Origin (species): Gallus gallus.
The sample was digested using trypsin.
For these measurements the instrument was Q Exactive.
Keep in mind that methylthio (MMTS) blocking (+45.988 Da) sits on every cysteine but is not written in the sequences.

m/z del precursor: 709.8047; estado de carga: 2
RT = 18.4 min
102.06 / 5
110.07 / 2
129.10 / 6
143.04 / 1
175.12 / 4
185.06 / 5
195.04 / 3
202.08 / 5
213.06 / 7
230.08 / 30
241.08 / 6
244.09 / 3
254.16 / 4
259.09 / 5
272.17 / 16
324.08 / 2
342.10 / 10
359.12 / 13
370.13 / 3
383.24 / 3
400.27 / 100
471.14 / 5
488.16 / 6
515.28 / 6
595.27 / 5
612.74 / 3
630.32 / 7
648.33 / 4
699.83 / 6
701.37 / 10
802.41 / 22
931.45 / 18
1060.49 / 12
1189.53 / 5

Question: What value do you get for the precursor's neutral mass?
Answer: A neutral mass of 1417.595 Da follows from (m/z − 1.00728) × 2.

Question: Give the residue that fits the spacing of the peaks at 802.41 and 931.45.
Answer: The residue matching the gap of 129.04 is glutamate (E), residue mass 129.04.

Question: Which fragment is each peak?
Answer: 400.27 y3 | 630.32 y5 | 802.41 y7 | 931.45 y8 | 1060.49 y9 | 1189.53 y10 | 595.27 y10^2+ | 230.08 b2 | 359.12 b3 | 488.16 b4 | 383.24 y3-NH3 | 342.10 b3-NH3 | 471.14 b4-NH3 | 202.08 a2 | 241.08 internal EE-H2O | 244.09 internal NE | 254.16 internal PR | 259.09 internal EE | 102.06 imm. E

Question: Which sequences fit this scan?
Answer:
- DNEEETADDPRK (prob. 0.99)

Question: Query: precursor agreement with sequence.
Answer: The computed m/z is 709.8051; the error is therefore -0.6 ppm.

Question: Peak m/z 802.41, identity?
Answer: m/z 802.41 is labelled y7, which refers to the last 7 residues (TADDPRK), charge 1+.